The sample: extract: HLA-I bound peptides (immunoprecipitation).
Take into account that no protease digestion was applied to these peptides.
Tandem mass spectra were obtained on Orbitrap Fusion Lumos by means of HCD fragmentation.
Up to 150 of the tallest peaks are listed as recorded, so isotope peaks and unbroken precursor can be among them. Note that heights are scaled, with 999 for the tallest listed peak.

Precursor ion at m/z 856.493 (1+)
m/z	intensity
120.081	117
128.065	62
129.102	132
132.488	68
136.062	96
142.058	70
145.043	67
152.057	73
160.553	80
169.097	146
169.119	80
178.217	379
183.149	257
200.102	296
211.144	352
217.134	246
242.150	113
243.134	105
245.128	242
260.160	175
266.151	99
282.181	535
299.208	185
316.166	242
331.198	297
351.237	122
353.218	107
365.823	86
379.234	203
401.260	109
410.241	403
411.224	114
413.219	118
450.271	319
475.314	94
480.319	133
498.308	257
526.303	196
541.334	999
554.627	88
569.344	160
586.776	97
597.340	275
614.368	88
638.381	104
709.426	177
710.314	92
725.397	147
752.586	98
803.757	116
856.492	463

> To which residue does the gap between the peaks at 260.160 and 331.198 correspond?
The spacing comes out at 71.038. That corresponds to alanine (A), residue mass 71.037.

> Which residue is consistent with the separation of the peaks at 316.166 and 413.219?
The step is 97.053; proline (P) has residue mass 97.053 and matches it.

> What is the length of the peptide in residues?
Residue count: 8.

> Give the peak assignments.
y2 +QI = 260.160; y3 +A = 331.198; y5 +PL = 541.334; y7 +PA = 709.426; b2 +FP = 245.128; b3 +A = 316.166; b4 +P = 413.219; b5 +L = 526.303; b6 +A = 597.340; b7 +Q = 725.397; y2-H2O = 242.150; a2 = 217.134; a5 = 498.308; a6 = 569.344; parent = 856.492; internal-PAP = 266.151; internal-APL = 282.181; internal-APLA = 353.218; internal-PAPL = 379.234; internal-PLAQ = 410.241; internal-PAPLA = 450.271; immonium F = 120.081

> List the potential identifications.
FPAPLAQI, firm, 99%

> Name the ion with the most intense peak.
m/z 541.334 is identified as y5, representing the last 5 residues (PLAQI), charge 1+.

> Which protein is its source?
RING finger protein 214 (RNF214, Q8ND24), residues 624 to 631.

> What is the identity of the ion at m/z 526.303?
You are looking at b5 at m/z 526.303, which corresponds to the first 5 residues (FPAPL), charge 1+.